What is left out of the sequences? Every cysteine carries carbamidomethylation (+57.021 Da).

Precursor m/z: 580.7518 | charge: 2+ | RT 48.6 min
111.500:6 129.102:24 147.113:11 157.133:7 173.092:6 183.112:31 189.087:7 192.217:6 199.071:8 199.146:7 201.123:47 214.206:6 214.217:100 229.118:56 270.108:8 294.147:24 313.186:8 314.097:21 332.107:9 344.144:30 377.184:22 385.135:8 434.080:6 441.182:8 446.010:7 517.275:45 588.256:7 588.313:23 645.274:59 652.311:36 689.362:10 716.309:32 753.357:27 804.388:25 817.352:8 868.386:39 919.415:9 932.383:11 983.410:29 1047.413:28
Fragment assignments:
y1-H2O	129.10
y1	147.11
a2	201.12
b2	229.12
y2	294.15
int(DDT-H2O)	314.10
int(DDT)	332.11
b3	344.14
y3-CH4SO	377.18
y3	441.18
y4	588.26
y5	645.27
y6-CH4SO	652.31
y6	716.31
y7-CH4SO	753.36
y7	817.35
y8-CH4SO	868.39
y8	932.38
y9-CH4SO	983.41
y9	1047.41
Shortlist:
#1 LDDTAGFM[Oxidation]M[Oxidation]K (confidence 99%)
Calculated mass: 1159.4889 Da
Precursor error: +0.1 ppm
Intensity explained: 61%
Source protein: ATP-citrate synthase (ATP-citrate (Pro-S-)-lyase) (NAMH_0713, B9L916)
Position in protein: 234-243
Residues the ladder does not order: none

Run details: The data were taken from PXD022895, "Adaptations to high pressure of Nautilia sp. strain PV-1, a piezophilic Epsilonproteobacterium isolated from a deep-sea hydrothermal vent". Sample: Nautilia sp. PV-1. Conditions of this sample: strain: PV-1; material: cells; genome: NZ_CP026530. The proteins were cleaved with trypsin. Tandem mass spectra were obtained on Q Exactive HF.